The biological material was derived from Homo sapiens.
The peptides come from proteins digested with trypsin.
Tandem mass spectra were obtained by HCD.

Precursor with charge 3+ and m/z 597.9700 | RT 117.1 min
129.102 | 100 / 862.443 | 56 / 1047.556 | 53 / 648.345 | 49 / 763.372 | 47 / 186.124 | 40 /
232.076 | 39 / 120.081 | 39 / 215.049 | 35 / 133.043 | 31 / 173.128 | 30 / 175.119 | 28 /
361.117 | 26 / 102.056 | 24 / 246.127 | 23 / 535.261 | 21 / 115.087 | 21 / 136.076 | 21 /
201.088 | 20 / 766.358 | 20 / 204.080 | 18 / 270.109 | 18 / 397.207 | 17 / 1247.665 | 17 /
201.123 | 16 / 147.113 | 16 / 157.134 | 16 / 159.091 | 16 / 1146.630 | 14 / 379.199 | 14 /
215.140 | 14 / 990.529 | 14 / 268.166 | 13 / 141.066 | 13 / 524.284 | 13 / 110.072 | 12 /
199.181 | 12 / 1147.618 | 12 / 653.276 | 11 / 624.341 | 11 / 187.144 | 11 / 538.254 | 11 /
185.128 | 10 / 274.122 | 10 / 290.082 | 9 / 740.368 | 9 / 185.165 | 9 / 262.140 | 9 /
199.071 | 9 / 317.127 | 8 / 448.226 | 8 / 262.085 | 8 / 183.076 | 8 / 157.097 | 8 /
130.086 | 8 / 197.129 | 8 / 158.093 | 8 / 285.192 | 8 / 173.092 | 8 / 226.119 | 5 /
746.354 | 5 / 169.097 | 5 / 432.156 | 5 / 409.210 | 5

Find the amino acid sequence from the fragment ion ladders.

The precursor's neutral mass is 1790.888 Da, given m/z 597.9700 and charge 3+.

The y-ion series, read from the C-terminus, with a start of 19.018 (water plus a proton):
y1 175.119: +156.101 = R
y3 448.226: +273.107 = a gap that fits C(+57.02) + L/I, or S + W (order open)
y4 535.261: +87.035 = S
y5 648.345: +113.084 = L/I
y6 763.372: +115.027 = D
y7 862.443: +99.071 = V
y8 990.529: +128.086 = K
y9 1047.556: +57.027 = G
y10 1146.630: +99.074 = V
y11 1247.665: +101.035 = T
How far from the last y ion to MH+? 544.23 = a gap, left open

The b series is read from the N-terminus and starts from a proton (1.007):
b2 232.076: +231.069 = a gap that fits A + C(+57.02) (order open)
b3 361.117: +129.041 = E
b4 432.156: +71.039 = A

b 432.156 plus y 1247.665 differs from the neutral mass plus two protons by 113.08 = L/I

These singly charged ions give only part of the sequence: <gap 231.069>EALTVGKVDLS<gap 273.107>R. Leu and Ile weigh the same, so both are written L.

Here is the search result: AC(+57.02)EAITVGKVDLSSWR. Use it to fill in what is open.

231.069: AC(+57.02), 231.068 by calculation
273.107: SW, 273.111 by calculation
The whole peptide comes to 1790.899 Da, against 1790.888 measured.

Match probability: 0.90
Matched peaks:
y1 175.119
y3 448.226
y4 535.261
y5 648.345
y6 763.372
y7 862.443
y8 990.529
y9 1047.556
y9^2 524.284
y10 1146.630
y11 1247.665
y11^2 624.341
b2 232.076
b3 361.117
b4 432.156
y1-NH3 158.093
y6-NH3 746.354
a2 204.080
int VGK 285.192
E immonium 102.056
C(cam) immonium 133.043
W immonium 159.091